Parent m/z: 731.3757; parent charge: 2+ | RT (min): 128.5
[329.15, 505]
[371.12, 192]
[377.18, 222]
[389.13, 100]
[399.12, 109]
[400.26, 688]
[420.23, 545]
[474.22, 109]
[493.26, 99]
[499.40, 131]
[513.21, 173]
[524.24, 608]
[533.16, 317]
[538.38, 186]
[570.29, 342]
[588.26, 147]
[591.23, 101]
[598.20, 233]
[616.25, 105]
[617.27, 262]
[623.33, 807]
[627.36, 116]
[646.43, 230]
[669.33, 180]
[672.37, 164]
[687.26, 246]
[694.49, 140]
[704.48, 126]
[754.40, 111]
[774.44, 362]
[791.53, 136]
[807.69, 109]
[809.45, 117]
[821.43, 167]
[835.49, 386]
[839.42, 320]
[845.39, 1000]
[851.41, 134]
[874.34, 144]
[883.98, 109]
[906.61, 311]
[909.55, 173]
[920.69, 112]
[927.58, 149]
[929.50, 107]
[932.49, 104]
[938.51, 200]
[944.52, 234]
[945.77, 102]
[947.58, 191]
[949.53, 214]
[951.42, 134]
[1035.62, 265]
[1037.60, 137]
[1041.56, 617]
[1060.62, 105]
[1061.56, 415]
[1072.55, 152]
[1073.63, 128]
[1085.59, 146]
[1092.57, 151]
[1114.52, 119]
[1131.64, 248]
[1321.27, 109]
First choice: ASGPGGEALVVFSDR
Confidence: secure
Modifications: none; Elemental formula: C63H100N18O22; Theoretical neutral mass: 1460.7260 Da; Bond coverage: 7 of 14; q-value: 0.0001; Residues the ladder does not order: A1-G5, L9-V10, S13-R15
Peak assignments: y3 377.18, a6 399.12, y4 524.24, y5 623.33, b8 627.36, b10-H2O 821.43, y7 835.49, b10 839.42, y8 906.61, b11 938.51, y9 1035.62, b12 1085.59, y10 1092.57, y11-H2O 1131.64

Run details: The sample was taken from Leishmania donovani. Recorded for this sample: strain: HU3; material: promastigote cells; time: mid-logarithmic growth phase; medium: RPMI with 10% fetal bovine serum and hemin. Proteins were subjected to digestion with trypsin. Data were collected on LTQ Orbitrap Velos. Fragments were measured at unit resolution, so match them within 0.5 m/z.